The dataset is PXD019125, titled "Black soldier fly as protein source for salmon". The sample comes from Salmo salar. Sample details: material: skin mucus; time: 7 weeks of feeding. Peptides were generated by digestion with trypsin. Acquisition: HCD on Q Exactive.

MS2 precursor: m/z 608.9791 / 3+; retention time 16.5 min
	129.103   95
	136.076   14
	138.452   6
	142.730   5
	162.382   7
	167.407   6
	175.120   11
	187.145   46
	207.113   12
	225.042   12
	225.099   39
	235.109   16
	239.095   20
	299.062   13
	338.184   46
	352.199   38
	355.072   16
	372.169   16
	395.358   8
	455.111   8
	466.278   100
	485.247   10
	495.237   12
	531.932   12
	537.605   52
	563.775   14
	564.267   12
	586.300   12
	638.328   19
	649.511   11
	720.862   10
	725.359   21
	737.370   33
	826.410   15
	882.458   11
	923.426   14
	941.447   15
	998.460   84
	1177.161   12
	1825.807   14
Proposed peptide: TLHSFIKGDTSGDYRK
Confidence in the match: 99%
Backbone bonds with an ion: 9 of 15; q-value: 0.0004; Neutral mass: 1823.915 Da
Fragment annotation: y3 at 466.278 | y5 at 638.328 | y6 at 725.359 | y7 at 826.410 | y9 at 998.460 | y10++ at 563.775 | y13++ at 737.370 | y14+++ at 537.605 | b3 at 352.199 | b5 at 586.300 | y1-H2O at 129.103 | y8-H2O at 923.426 | a2 at 187.145 | int SF-CO at 207.113 | int HS at 225.099 | int SF at 235.109 | int LHS at 338.184 | int HSF at 372.169 | immonium Y at 136.076